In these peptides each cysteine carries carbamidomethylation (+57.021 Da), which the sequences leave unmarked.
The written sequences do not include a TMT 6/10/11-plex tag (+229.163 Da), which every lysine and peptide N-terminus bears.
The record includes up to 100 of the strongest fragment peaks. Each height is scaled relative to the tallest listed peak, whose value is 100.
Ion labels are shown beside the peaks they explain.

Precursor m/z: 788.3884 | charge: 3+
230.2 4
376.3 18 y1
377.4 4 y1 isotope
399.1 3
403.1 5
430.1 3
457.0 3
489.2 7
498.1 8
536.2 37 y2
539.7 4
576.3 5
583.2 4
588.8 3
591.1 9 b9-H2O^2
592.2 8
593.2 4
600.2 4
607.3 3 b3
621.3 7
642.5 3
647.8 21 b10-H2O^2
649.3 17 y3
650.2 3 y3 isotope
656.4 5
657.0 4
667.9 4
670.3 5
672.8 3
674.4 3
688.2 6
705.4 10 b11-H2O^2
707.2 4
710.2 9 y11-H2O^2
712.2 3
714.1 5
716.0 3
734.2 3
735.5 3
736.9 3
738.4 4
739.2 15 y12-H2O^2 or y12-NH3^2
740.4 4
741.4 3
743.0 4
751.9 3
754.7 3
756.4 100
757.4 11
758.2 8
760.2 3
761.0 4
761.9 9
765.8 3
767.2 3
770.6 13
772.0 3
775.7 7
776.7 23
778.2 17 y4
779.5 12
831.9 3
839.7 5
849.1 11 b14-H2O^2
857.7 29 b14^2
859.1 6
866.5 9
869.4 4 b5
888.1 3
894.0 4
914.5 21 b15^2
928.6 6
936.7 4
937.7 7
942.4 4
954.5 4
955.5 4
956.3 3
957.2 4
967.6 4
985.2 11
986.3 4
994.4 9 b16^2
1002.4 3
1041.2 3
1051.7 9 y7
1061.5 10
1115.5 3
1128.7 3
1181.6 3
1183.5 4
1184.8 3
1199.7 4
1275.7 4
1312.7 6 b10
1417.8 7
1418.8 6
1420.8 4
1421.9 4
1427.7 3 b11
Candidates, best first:
1. VYDFDGDGTIDSAELCK (very strong)
Monoisotopic mass: 2362.1404 Da
Backbone bonds with an ion: 8 of 16
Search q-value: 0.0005
From protein: Calcineurin B (PAPYR_3529, A0ABQ8UNT1)
Position in protein: 204-220
Neutral mass: 2362.143 Da
Order taken from the database: V1-D3, F4-D5, G6-I10, S12-A13

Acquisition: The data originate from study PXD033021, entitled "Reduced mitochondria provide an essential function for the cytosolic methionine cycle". Organism(s): Paratrimastix pyriformis. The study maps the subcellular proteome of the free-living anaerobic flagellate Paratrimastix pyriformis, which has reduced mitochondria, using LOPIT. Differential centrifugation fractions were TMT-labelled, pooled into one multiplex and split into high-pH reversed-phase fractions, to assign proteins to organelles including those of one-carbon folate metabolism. Sample conditions: material: cells; tmt channels: differential centrifugation subcellular fractions (LOPIT). Digestion enzyme: trypsin. The fragmentation method was CID, and the measurements were made on Orbitrap Fusion. Fragment m/z values are accurate only to about 0.5.